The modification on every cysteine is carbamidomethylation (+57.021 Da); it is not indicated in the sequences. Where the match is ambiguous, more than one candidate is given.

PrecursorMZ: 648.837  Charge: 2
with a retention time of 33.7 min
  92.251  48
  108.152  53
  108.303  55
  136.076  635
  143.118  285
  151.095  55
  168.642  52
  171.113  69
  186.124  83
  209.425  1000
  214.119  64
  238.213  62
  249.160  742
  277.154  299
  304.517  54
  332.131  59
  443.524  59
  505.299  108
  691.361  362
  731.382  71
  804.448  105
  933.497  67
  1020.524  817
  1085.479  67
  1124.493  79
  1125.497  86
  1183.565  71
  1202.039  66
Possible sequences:
1) IYSELGEGTSIK | 99%
Elemental formula: C57H93N13O21; Share of listed intensity explained: 64%; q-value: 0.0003; Protein match: histidine kinase (slr6001, Q6YS03); Residues: 697-708; Protein's organism: Synechocystis sp.; Observed mass: 1295.659 Da
Assigned peaks:
136.076 immonium Y
143.118 LG-CO internal
171.113 LG internal
249.160 a2
277.154 b2
505.299 y5
691.361 y7
804.448 y8
933.497 y9
1020.524 y10
1183.565 y11

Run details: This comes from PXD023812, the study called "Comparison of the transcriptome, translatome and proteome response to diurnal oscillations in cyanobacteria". Derived from Synechocystis sp. PCC 6803 substr. GT-I. Recorded for this sample: strain: PCC 6803 substrain GT-I; material: cells; medium: BG-11; setting: turbidostat photobioreactor, artificial day-night light regime, 7% CO2. Digestion was done with trypsin. Fragmentation: HCD; instrument: Q Exactive HF.